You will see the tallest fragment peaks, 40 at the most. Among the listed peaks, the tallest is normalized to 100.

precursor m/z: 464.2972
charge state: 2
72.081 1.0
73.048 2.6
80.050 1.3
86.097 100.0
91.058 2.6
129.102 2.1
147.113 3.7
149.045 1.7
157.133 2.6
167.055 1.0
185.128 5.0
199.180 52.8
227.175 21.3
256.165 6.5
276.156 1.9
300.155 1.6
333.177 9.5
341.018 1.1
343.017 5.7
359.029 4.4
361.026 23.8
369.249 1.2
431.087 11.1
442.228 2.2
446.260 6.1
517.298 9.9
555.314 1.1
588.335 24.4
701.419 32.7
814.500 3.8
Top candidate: LLIAALGEK
Match confidence: firm
Competing matches: none
Elemental formula: C43H78N10O12 | Theoretical neutral mass: 926.5801 Da | Precursor mass error: -0.2 ppm | Matched intensity: 83% | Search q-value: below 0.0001 | Neutral mass: 926.580 Da | Stretches of unproven order: none
Ions assigned:
| m/z | ion |
|---|---|
| 86.097 | immonium L/I |
| 129.102 | y1-H2O |
| 147.113 | y1 |
| 157.133 | int IA-CO |
| 185.128 | int IA |
| 199.180 | a2 |
| 227.175 | b2 |
| 256.165 | int IAA |
| 276.156 | y2 |
| 300.155 | int LGE |
| 333.177 | y3 |
| 369.249 | int LIAA |
| 446.260 | y4 |
| 517.298 | y5 |
| 588.335 | y6 |
| 701.419 | y7 |
| 814.500 | y8 |

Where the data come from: Source organism: Nitrososphaera viennensis EN76. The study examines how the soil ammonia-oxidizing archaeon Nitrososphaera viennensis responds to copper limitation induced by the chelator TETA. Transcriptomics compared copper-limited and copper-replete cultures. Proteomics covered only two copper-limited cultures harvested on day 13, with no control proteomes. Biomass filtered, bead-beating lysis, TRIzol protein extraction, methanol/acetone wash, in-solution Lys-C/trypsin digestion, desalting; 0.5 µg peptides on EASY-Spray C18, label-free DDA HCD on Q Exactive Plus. Experimental condition: strain: EN76; material: cells; treatment: copper limitation (TETA chelator); time: 13 days; extract: TRIzol protein extract. The peptides come from proteins digested with trypsin. MS/MS acquired on Q Exactive Plus. Fragment m/z values are singly charged equivalents where a charge could be assigned, and as recorded otherwise.